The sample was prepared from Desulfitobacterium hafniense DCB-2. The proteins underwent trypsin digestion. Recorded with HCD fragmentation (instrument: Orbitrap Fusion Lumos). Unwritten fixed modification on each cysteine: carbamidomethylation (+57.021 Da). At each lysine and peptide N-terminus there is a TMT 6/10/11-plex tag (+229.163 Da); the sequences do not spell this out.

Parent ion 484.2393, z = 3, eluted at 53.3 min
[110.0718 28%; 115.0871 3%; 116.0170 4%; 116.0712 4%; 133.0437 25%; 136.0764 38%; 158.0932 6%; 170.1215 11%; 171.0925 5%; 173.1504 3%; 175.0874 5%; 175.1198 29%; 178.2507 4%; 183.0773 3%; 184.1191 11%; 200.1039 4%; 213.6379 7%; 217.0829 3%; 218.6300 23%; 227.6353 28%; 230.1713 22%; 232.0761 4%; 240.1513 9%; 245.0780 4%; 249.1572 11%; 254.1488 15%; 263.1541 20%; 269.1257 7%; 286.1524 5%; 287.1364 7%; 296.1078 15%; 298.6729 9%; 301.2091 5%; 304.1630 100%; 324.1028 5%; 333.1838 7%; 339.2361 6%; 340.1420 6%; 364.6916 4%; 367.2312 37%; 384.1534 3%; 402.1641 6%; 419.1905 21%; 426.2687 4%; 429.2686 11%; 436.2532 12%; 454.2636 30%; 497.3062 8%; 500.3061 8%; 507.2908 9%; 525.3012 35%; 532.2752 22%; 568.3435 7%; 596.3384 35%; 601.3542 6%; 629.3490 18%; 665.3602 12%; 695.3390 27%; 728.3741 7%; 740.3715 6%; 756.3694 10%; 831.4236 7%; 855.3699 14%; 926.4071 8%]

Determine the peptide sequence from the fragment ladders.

Charge 3+ and m/z 484.2393 put the neutral mass of the precursor at 1449.696 Da.

The y series is read from the C-terminus and starts from water plus a proton (19.018):
y1 175.1198: +156.1020 = R
y2 304.1630: +129.0432 = E
y3 419.1905: +115.0275 = D
y4 532.2752: +113.0847 = L/I
y5 695.3390: +163.0638 = Y
y6 855.3699: +160.0309 = C(+57.02)
y7 926.4071: +71.0372 = A
MH+ minus the last y ion: 524.30 = a stretch of undetermined residues

b series, N-terminal end first, starting from the mass of a proton (1.007):
b1 367.2312: +366.2239 = H with the terminal +229.16
b2 454.2636: +87.0324 = S
b3 525.3012: +71.0376 = A
b4 596.3384: +71.0372 = A
b5 756.3694: +160.0310 = C(+57.02)

The peptide matched here is HSAACYIDER; its mass is calculated as 1449.687 Da. Caveat: nothing in these steps tells L from I.

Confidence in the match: 0.99
Peak assignments: {"110.07": "H immonium", "133.04": "C(cam) immonium", "136.08": "Y immonium", "158.09": "y1-NH3", "175.12": "y1", "184.12": "b1++", "217.08": "internal DE-CO", "218.63": "b2-H2O++", "227.64": "b2++", "230.17": "whole tag", "232.08": "internal AC", "245.08": "internal DE", "254.15": "b3-H2O++", "263.15": "b3++", "286.15": "y2-H2O", "287.14": "y2-NH3", "296.11": "internal CY-CO", "298.67": "b4++", "304.16": "y2", "324.10": "internal CY", "339.24": "a1", "367.23": "b1", "402.16": "y3-NH3", "419.19": "y3", "426.27": "a2", "436.25": "b2-H2O", "454.26": "b2", "497.31": "a3", "507.29": "b3-H2O", "525.30": "b3", "532.28": "y4", "568.34": "a4", "596.34": "b4", "695.34": "y5", "728.37": "a5", "756.37": "b5", "855.37": "y6", "926.41": "y7"}